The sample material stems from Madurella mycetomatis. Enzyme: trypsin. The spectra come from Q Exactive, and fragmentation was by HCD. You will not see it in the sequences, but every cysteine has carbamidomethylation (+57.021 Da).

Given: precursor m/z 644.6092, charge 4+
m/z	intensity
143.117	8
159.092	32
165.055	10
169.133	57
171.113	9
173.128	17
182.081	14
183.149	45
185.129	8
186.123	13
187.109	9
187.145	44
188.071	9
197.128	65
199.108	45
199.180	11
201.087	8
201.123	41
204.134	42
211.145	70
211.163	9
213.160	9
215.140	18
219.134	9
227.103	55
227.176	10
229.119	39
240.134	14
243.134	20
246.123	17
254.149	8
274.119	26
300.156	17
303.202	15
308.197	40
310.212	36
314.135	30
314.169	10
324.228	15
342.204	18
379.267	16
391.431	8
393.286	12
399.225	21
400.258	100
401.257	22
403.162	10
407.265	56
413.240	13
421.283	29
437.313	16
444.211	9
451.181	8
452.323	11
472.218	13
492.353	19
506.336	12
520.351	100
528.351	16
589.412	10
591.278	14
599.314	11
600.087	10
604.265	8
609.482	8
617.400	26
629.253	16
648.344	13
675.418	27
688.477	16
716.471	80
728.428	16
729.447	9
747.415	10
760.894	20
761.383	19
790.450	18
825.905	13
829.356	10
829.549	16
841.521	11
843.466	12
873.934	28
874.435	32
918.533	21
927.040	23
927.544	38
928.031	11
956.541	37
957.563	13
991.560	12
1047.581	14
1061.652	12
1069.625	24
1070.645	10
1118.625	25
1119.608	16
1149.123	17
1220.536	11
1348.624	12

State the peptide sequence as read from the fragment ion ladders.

The precursor has m/z 644.6092 and charge 4+, which gives a neutral mass of 2574.408 Da.

Take water plus a proton (19.018) as the start and read the y series from the C-terminus:
y2 204.134: +185.116 = a gap that may be G + K (this step gives no order)
y3 303.202: +99.068 = V
y4 400.258: +97.056 = P
y5 528.351: +128.093 = K
y6 675.418: +147.067 = F
y7 790.450: +115.032 = D
y8 918.533: +128.083 = K
y9 1047.581: +129.048 = E
y10 1118.625: +71.044 = A
How far from the last y ion to MH+? 1456.79 = a gap, left open

We read the b series from the N-terminus, starting from a proton (1.007):
b2 197.128: +196.121 = a gap that may be P + V (this step gives no order)
b3 310.212: +113.084 = L/I
b4 407.265: +97.053 = P
b5 520.351: +113.086 = L/I
b6 617.400: +97.049 = P
b7 716.471: +99.071 = V
b8 829.549: +113.078 = L/I

The complement of y 1118.625 lies 628.25 from b 829.549: a gap, left open

Result: {196.121}LPLPVL{628.25}AEKDFKPV{185.116}, incomplete where a mass is shown. L = Leu or Ile.

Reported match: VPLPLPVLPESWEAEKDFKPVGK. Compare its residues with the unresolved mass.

Gap 196.121 -> VP (196.121)
Gap 628.25 -> PESWE (628.249)
Gap 185.116 -> GK (185.116)
Total: 2574.410 Da calculated, 2574.408 Da from the precursor.

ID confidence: 99%
Identified fragments:
204.134 → y2
303.202 → y3
400.258 → y4
528.351 → y5
675.418 → y6
790.450 → y7
918.533 → y8
1047.581 → y9
1118.625 → y10
760.894 → y13^2+
873.934 → y15^2+
197.128 → b2
310.212 → b3
407.265 → b4
520.351 → b5
617.400 → b6
716.471 → b7
829.549 → b8
186.123 → y2-H2O
187.109 → y2-NH3
169.133 → a2
379.267 → a4
492.353 → a5
688.477 → a7
254.149 → int. PVG
308.197 → int. PLP
314.135 → int. PES
324.228 → int. LPL
403.162 → int. ESW
421.283 → int. PLPL
444.211 → int. AEKD
629.253 → int. PESWE
159.092 → immonium W
874.435 → y15^2+ isotope